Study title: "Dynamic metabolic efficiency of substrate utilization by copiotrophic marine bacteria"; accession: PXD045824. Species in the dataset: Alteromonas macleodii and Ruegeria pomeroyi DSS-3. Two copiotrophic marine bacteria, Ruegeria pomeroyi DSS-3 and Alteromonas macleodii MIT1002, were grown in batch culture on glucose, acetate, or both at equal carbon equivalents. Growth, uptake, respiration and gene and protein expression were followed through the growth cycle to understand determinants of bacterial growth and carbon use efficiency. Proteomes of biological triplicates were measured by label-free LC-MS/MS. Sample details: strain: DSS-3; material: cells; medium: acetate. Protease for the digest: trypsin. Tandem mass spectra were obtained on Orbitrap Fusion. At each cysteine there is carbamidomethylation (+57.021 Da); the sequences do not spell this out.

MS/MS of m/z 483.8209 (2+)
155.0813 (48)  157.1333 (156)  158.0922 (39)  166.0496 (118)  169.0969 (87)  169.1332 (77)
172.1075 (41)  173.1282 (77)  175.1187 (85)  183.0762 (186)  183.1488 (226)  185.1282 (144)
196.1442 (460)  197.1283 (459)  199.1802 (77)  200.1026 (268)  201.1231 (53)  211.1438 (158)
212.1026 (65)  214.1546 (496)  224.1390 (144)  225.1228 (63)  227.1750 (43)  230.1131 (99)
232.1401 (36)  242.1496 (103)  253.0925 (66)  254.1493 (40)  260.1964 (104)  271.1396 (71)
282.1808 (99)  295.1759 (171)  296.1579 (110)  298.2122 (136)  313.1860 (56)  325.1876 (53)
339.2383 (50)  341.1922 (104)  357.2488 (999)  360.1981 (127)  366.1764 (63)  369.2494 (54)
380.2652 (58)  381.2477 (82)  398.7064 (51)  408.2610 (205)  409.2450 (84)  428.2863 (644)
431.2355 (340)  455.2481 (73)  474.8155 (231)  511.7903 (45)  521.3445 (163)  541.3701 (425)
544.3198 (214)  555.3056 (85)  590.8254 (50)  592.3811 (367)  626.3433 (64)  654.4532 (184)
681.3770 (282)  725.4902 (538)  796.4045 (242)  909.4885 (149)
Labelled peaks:
| m/z | ion |
|---|---|
| 157.1333 | int. IA-CO |
| 169.0969 | int. AP |
| 183.1488 | int. PI-CO |
| 185.1282 | int. IA |
| 199.1802 | int. LI-CO |
| 211.1438 | int. PI |
| 214.1546 | a2+ |
| 224.1390 | b2-H2O+ |
| 225.1228 | b2-NH3+ |
| 227.1750 | int. LI |
| 242.1496 | b2+ |
| 260.1964 | y2+ |
| 282.1808 | int. IAP |
| 295.1759 | b3-H2O+ |
| 296.1579 | b3-NH3+ |
| 298.2122 | int. IAL |
| 313.1860 | b3+ |
| 339.2383 | y3-H2O+ |
| 357.2488 | y3+ |
| 369.2494 | int. ALIA |
| 408.2610 | b4-H2O+ |
| 409.2450 | b4-NH3+ |
| 428.2863 | y4+ |
| 474.8155 | p-H2O++ |
| 521.3445 | b5-H2O+ |
| 541.3701 | y5+ |
| 592.3811 | b6-H2O+ |
| 654.4532 | y6+ |
| 725.4902 | y7+ |
First choice: QIALIAPIK - near certain, 99%
Mods: none
Formula: C46H83N11O11
Monoisotopic mass: 965.6274 Da
Cleavages seen: 6 of 8
Source protein: Large ribosomal subunit protein bL9 (rplI, Q5LR48)
Position in protein: 113-121
Protein's organism: Ruegeria pomeroyi
Measured neutral mass: 965.627 Da
Order taken from the database: Q1-I2, I8-K9
Likely interfering peptide: AQAASLLDHLAGAGR/3 at m/z 484.26, with y1+ 175.1187, b2+ 200.1026, y2+ 232.1401, b3+ 271.1396, y4+ 360.1981, y5+ 431.2355, y6+ 544.3198, y7+ 681.3770, y8+ 796.4045, y9+ 909.4885